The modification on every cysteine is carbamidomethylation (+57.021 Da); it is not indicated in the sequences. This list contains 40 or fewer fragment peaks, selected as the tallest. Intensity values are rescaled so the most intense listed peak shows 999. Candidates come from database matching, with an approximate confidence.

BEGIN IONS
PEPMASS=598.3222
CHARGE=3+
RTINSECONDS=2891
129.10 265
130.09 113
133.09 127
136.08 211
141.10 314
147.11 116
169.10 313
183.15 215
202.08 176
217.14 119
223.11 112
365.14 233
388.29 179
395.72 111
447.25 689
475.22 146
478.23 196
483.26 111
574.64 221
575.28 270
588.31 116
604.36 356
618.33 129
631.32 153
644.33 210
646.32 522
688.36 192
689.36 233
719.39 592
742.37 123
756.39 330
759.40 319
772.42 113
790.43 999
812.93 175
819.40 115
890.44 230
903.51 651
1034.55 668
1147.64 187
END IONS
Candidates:
* APISNYIMLADTDKIK	high
Chemical formula: C80H133N19O25S
Theoretical neutral mass: 1791.9441 Da
Mass error: +0.4 ppm
Explained intensity: 78%
Backbone bonds with an ion: 12 of 15
Measured neutral mass: 1791.945 Da
Residues the ladder does not order: S4-N5, T12-D13, K14-I15
Peak assignments: 129.10 y(1)-H2O; 130.09 y(1)-NH3; 136.08 imm. Y; 141.10 a(2); 147.11 y(1); 169.10 b(2); 202.08 int SN; 365.14 int SNY; 388.29 y(3); 395.72 y(7)++; 478.23 int ISNY; 483.26 b(5); 574.64 y(15)+++; 575.28 int PISNY; 604.36 y(5); 646.32 b(6); 688.36 int PISNYI; 719.39 y(6); 742.37 b(7)-NH3; 756.39 y(13)++; 759.40 b(7); 772.42 y(7)-H2O; 790.43 y(7); 812.93 y(14)++; 890.44 b(8); 903.51 y(8); 1034.55 y(9); 1147.64 y(10)

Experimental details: Taxonomy: Homo sapiens. Protein cleavage by trypsin. Fragmented using HCD.